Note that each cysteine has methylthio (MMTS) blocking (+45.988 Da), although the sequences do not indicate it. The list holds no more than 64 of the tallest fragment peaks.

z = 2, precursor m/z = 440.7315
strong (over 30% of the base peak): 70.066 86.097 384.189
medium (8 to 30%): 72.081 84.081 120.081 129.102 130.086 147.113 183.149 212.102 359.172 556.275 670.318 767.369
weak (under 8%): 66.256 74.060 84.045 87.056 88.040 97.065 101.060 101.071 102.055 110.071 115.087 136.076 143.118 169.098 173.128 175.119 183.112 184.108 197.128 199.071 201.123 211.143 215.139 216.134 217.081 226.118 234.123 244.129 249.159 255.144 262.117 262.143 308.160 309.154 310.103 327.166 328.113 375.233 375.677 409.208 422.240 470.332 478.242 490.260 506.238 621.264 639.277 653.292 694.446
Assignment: LPNFFDK
P(correct): 99%
Also possible: none
Explained intensity: 77%; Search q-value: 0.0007; Protein: eIF-2-alpha kinase activator GCN1 (GCN1, P33892); Taxon: Saccharomyces cerevisiae; Observed mass: 879.448 Da
Peak identities: 70.066 = imm P; 84.081 = imm K-NH3; 86.097 = imm L/I; 87.056 = imm N; 88.040 = imm D; 120.081 = imm F; 129.102 = y1-H2O; 130.086 = y1-NH3; 147.113 = y1; 183.149 = a2; 184.108 = int PN-CO; 211.143 = b2; 212.102 = int PN; 234.123 = int NF-CO; 244.129 = y2-H2O; 262.117 = int NF; 262.143 = y2; 308.160 = b3-NH3; 359.172 = int PNF; 375.677 = y6-NH3 2+; 384.189 = y6 2+; 409.208 = y3; 506.238 = int PNFF; 556.275 = y4; 621.264 = int PNFFD; 653.292 = y5-NH3; 670.318 = y5; 767.369 = y6

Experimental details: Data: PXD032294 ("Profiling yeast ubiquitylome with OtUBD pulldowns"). Organism(s): Saccharomyces cerevisiae. Sample details: material: whole cell lysate, affinity pulldown eluate; medium: YPD; time: mid-exponential phase. Cleavage enzyme: trypsin. The mass spectrometer used for acquisition was Q Exactive.